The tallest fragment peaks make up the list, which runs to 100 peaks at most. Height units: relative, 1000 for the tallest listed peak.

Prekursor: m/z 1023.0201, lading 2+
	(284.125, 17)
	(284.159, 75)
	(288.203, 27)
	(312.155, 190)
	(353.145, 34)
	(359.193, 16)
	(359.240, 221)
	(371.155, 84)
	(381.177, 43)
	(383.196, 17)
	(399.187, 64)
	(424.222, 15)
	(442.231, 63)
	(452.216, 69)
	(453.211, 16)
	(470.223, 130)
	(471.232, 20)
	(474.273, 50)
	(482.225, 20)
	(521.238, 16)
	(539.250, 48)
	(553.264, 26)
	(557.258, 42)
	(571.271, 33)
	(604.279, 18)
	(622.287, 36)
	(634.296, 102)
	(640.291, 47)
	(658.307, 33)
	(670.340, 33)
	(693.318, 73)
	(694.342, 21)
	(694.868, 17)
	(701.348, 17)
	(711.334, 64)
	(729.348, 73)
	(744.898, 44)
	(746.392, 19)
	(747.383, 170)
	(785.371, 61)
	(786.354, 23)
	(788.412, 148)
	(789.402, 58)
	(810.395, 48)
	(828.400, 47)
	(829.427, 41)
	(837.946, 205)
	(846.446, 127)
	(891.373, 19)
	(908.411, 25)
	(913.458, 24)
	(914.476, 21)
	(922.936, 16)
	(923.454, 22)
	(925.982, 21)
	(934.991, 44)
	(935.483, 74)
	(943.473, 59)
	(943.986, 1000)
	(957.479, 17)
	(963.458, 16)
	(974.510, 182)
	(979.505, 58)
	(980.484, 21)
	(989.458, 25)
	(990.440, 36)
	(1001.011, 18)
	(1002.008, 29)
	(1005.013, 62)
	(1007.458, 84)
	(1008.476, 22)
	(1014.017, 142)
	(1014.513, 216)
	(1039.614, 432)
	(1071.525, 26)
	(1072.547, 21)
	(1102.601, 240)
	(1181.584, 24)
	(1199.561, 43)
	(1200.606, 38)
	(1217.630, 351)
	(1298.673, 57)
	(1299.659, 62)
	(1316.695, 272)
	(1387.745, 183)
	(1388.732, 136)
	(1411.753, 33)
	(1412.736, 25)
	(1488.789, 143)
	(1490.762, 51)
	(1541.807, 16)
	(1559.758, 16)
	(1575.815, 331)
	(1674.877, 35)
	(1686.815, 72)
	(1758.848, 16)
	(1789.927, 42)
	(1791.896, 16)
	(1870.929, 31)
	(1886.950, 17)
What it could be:
1. SAPDVSTAVDKQVLC[Carbamidomethyl]DALR (confidence 99%)
Precursor error: -0.1 ppm; Bond coverage: 18 of 18; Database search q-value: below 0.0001; Neutral mass: 2044.026 Da
Annotation: APD internal (284.125); y2 (288.203); PDV internal (312.155); b4-H2O (353.145); VSTA internal (359.193); y3 (359.240); b4 (371.155); PDVS internal (399.187); a5 (442.231); b5-H2O (452.216); b5 (470.223); y4 (474.273); b6-H2O (539.250); b6 (557.258); PDVSTA internal (571.271); y5 (634.296); b7-H2O (640.291); b7 (658.307); a8 (701.348); b8-H2O (711.334); b8 (729.348); y13^2 (744.898); y6 (747.383); y14^2 (788.412); b9-H2O (810.395); b9 (828.400); y7-NH3 (829.427); y15^2 (837.946); y7 (846.446); y17-H2O^2 (934.991); y17-NH3^2 (935.483); y17^2 (943.986); y8-NH3 (957.479); y8 (974.510); y18^2 (979.505); precursor-H2O^2 (1014.017); precursor-NH3^2 (1014.513); b11 (1071.525); y9 (1102.601); b12-H2O (1181.584); y10-NH3 (1200.606); y10 (1217.630); b13 (1298.673); y11-NH3 (1299.659); y11 (1316.695); y12 (1387.745); b14 (1411.753); y13 (1488.789); y14 (1575.815); y15 (1674.877); b16 (1686.815); y16 (1789.927); b18 (1870.929); y17 (1886.950)

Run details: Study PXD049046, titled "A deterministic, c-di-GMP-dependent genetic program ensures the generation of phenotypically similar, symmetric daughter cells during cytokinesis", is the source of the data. Organism(s): Myxococcus xanthus. Sample conditions: material: cells; treatment: biotin 100 µM and cephalexin 35 µg/ml; time: 4 h; medium: 1% CTT liquid medium; extract: streptavidin enrichment of biotinylated proteins, on-bead tryptic digest. The proteins were cleaved with trypsin. The mass spectrometer used was Orbitrap Exploris 480, with HCD as the fragmentation method.